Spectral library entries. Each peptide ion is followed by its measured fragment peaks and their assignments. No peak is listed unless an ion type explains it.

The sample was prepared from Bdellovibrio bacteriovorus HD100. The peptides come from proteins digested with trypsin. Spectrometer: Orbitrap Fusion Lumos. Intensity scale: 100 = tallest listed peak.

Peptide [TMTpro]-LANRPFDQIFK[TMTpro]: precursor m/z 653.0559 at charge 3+
(305.214 : 27) <cleaved tag>;
(380.242 : 14) <b4^2+>;
(418.298 : 66) <b1>;
(451.320 : 74) <y1>;
(489.336 : 17) <b2>;
(559.816 : 100) <b7^2+>;
(598.388 : 59) <y2>;
(623.847 : 17) <b8^2+>;
(742.451 : 38) <b4-NH3>;
(839.530 : 43) <y4>;
(1118.626 : 31) <b7>
Assignment confidence: 0.99

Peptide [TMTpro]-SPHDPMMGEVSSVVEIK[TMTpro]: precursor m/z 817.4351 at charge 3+
(371.195 : 46) <b4^2+>;
(392.245 : 17) <b1>;
(419.723 : 40) <b5^2+>;
(451.318 : 70) <y1>;
(485.240 : 57) <b6^2+>;
(546.202 : 12) <PMMGE internal>;
(550.760 : 18) <b7^2+>;
(564.404 : 39) <y2>;
(579.273 : 20) <b8^2+>;
(626.351 : 15) <b3>;
(643.792 : 100) <b9^2+>;
(693.326 : 33) <b10^2+>;
(693.444 : 56) <y3>;
(736.844 : 17) <b11^2+>;
(741.381 : 46) <b4>;
(771.353 : 24) <b12-H2O^2+>;
(792.515 : 41) <y4>;
(891.583 : 14) <y5>
Assignment confidence: 0.99

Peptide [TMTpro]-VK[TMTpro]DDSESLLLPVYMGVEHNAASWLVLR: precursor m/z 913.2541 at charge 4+
(175.119 : 8) <y1>;
(418.800 : 7) <b2^2+>;
(533.824 : 19) <b4^2+>;
(583.822 : 14) <y10^2+>;
(641.857 : 18) <b6^2+>;
(676.371 : 13) <b7-H2O^2+>;
(685.375 : 43) <b7^2+>;
(726.396 : 8) <y13^2+>;
(732.913 : 15) <b8-H2O^2+>;
(741.917 : 64) <b8^2+>;
(798.459 : 100) <b9^2+>;
(844.499 : 19) <y7>;
(854.998 : 72) <b10^2+>;
(873.431 : 9) <y15^2+>;
(908.998 : 14) <prec-NH3^4+>;
(915.539 : 23) <y8>;
(971.504 : 12) <y17^2+>;
(972.001 : 18) <y17^2+ iso1>;
(1029.584 : 34) <y9>;
(1166.638 : 22) <y10>;
(1295.684 : 26) <y11>;
(1451.777 : 24) <y13>;
(1582.804 : 13) <y14>;
(1942.000 : 21) <y17>
Assignment confidence: 0.99

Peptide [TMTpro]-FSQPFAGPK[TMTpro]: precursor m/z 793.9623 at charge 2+
(305.214 : 22) <cleaved tag>;
(424.288 : 18) <a1>;
(451.319 : 19) <y1>;
(452.283 : 44) <b1>;
(511.319 : 9) <a2>;
(521.304 : 7) <b2-H2O>;
(539.314 : 28) <b2>;
(548.372 : 51) <y2>;
(605.393 : 63) <y3>;
(639.379 : 27) <a3>;
(649.361 : 11) <b3-H2O>;
(667.372 : 82) <b3>;
(676.430 : 39) <y4>;
(764.430 : 12) <b4>;
(784.960 : 6) <prec-H2O^2+>;
(785.452 : 8) <prec-NH3^2+>;
(823.497 : 11) <y5>;
(883.497 : 13) <a5>;
(911.490 : 24) <b5>;
(920.551 : 100) <y6>;
(954.542 : 4) <a6>;
(982.531 : 27) <b6>;
(1031.588 : 5) <y7-NH3>;
(1039.554 : 19) <b7>;
(1048.606 : 7) <y7>;
(1135.643 : 17) <y8>
Assignment confidence: 0.99

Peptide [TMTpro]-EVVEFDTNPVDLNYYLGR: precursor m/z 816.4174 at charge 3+
(120.081 : 28) <immonium F>;
(175.119 : 5) <y1>;
(229.117 : 5) <VE internal>;
(232.140 : 12) <y2>;
(259.107 : 7) <EF-H2O internal>;
(263.102 : 9) <FD internal>;
(277.117 : 6) <EF internal>;
(312.155 : 16) <PVD internal>;
(345.223 : 8) <y3>;
(374.133 : 7) <EFD-H2O internal>;
(392.145 : 6) <EFD internal>;
(434.256 : 26) <b1>;
(506.222 : 5) <DLNY internal>;
(508.287 : 17) <y4>;
(533.324 : 67) <b2>;
(632.393 : 75) <b3>;
(671.350 : 14) <y5>;
(761.435 : 100) <b4>;
(785.393 : 22) <y6>;
(880.503 : 7) <a5>;
(898.478 : 26) <y7>;
(908.505 : 20) <b5>;
(1013.501 : 53) <y8>;
(1023.528 : 19) <b6>;
(1106.569 : 8) <b7-H2O>;
(1112.568 : 18) <y9>;
(1209.624 : 56) <y10>;
(1210.624 : 57) <a8>;
(1238.620 : 7) <b8>;
(1323.661 : 8) <y11>
Assignment confidence: 0.99